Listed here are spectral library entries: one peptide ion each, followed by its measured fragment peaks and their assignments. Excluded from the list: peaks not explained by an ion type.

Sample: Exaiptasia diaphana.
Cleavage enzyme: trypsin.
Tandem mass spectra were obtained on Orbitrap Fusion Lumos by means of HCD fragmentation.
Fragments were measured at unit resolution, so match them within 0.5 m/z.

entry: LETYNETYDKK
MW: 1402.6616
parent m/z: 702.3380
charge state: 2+
	{129.19, 54} y1-18
	{136.11, 21} Imm-Y
	{147.10, 27} y1
	{215.19, 100} a2
	{243.20, 83} b2
	{275.22, 49} y2
	{326.18, 20} b3-18
	{344.23, 21} b3
	{390.35, 18} y3
	{530.87, 18} y8^2+
	{553.41, 22} y4
	{581.39, 25} y9^2+
	{645.95, 17} y10^2+
	{654.42, 41} y5
	{655.42, 11} y5 iso1
	{693.59, 27} parent-18^2+
	{783.45, 19} y6
	{784.43, 9} y6 iso1
	{879.47, 11} y7-18
	{880.46, 20} y7-17
	{881.53, 9} y7-17 iso1
	{897.52, 71} y7
	{898.48, 33} y7 iso1
	{1043.55, 9} y8-17
	{1060.61, 44} y8
	{1061.54, 28} y8 iso1
	{1143.58, 13} y9-18
	{1161.62, 86} y9
	{1162.61, 52} y9 iso1
	{1290.67, 13} y10
END
Probability: 99%

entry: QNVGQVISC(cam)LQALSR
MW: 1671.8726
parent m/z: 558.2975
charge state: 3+
	{175.15, 17} y1
	{243.17, 11} b2
	{244.16, 15} y2-18
	{262.26, 17} y2
	{325.22, 11} b3-17
	{342.22, 14} b3
	{370.38, 17} b7^2+
	{375.28, 18} y3
	{382.24, 12} b4-17
	{399.29, 12} b4
	{446.35, 47} y4
	{447.32, 11} y4 iso1
	{527.35, 29} b5
	{528.28, 9} b5 iso1
	{541.32, 16} b10-18^2+
	{574.35, 66} y5
	{575.36, 20} y5 iso1
	{608.37, 14} b6-18
	{609.38, 37} b6-17
	{610.37, 15} b6-17 iso1
	{626.36, 40} b6
	{627.35, 15} b6 iso1
	{687.46, 42} y6
	{688.43, 17} y6 iso1
	{847.47, 31} y7
	{848.55, 11} y7 iso1
	{917.49, 8} y8-17
	{934.53, 100} y8
	{935.52, 46} y8 iso1
	{1047.63, 12} y9
END
Probability: 99%

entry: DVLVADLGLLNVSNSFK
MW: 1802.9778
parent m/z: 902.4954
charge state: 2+
	{120.12, 63} Imm-F
	{129.12, 36} y1-18
	{147.09, 38} y1
	{187.10, 59} a2
	{215.12, 88} b2
	{328.23, 100} b3
	{399.30, 32} a4
	{427.34, 45} b4
	{495.34, 24} y4
	{498.41, 20} b5
	{582.38, 45} y5
	{681.29, 39} y6
	{795.44, 47} y7
	{796.42, 27} y7 iso1
	{908.59, 55} y8
	{1021.62, 25} y9
	{1078.61, 90} y10
	{1079.66, 38} y10 iso1
	{1191.69, 31} y11
	{1306.71, 30} y12
	{1377.78, 41} y13
	{1378.88, 25} y13 iso1
END
Probability: 99%

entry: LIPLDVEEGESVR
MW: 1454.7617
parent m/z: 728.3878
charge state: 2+
	{175.12, 32} y1
	{199.16, 44} a2
	{227.22, 22} b2
	{361.22, 13} y3
	{547.32, 23} y5
	{615.53, 84} y11^2+
	{676.36, 29} y6
	{677.37, 17} y6 iso1
	{805.45, 41} y7
	{806.46, 21} y7 iso1
	{904.52, 37} y8
	{905.48, 26} y8 iso1
	{1019.51, 100} y9
	{1020.54, 49} y9 iso1
	{1132.61, 25} y10
	{1229.65, 55} y11
	{1230.67, 32} y11 iso1
END
Probability: 99%

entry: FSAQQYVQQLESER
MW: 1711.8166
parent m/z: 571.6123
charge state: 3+
	{120.19, 51} Imm-F
	{136.09, 79} Imm-Y
	{175.21, 29} y1
	{207.18, 12} a2
	{217.20, 16} b2-18
	{235.17, 25} b2
	{288.17, 15} b3-18
	{391.23, 57} y3
	{392.20, 16} y3 iso1
	{434.27, 17} b4
	{502.29, 24} y4-18
	{520.28, 98} y4
	{521.33, 32} y4 iso1
	{544.33, 17} b5-18
	{562.30, 52} b5
	{563.31, 21} b5 iso1
	{633.39, 100} y5
	{634.40, 36} y5 iso1
	{707.41, 14} b6-18
	{708.38, 22} b6-17
	{725.40, 43} b6
	{726.42, 23} b6 iso1
	{744.42, 27} y6-17
	{745.37, 11} y6-17 iso1
	{761.46, 83} y6
	{762.46, 37} y6 iso1
	{824.46, 15} b7
	{871.49, 11} y7-18
	{889.49, 75} y7
	{890.47, 37} y7 iso1
	{988.52, 15} y8
END
Probability: 99%

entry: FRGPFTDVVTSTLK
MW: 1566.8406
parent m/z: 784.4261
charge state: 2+
	{129.10, 100} y1-18
	{147.18, 87} y1
	{242.16, 28} y2-18
	{260.18, 43} y2
	{361.25, 27} b3 or y3
	{441.21, 32} b4-17
	{448.28, 29} y4
	{510.46, 39} b9^2+
	{549.38, 29} y5
	{560.86, 43} b10^2+
	{775.79, 42} parent-18^2+
	{821.45, 65} b7
	{822.51, 25} b7 iso1
	{920.55, 52} b8
	{921.60, 29} b8 iso1
	{991.55, 22} a9
	{1019.61, 54} b9
	{1020.61, 28} b9 iso1
	{1120.64, 25} b10
	{1190.64, 23} b11-17 or y11-17
	{1207.74, 24} y11
	{1264.74, 29} y12
	{1290.71, 28} b12-18
	{1308.75, 26} b12
END
Probability: 99%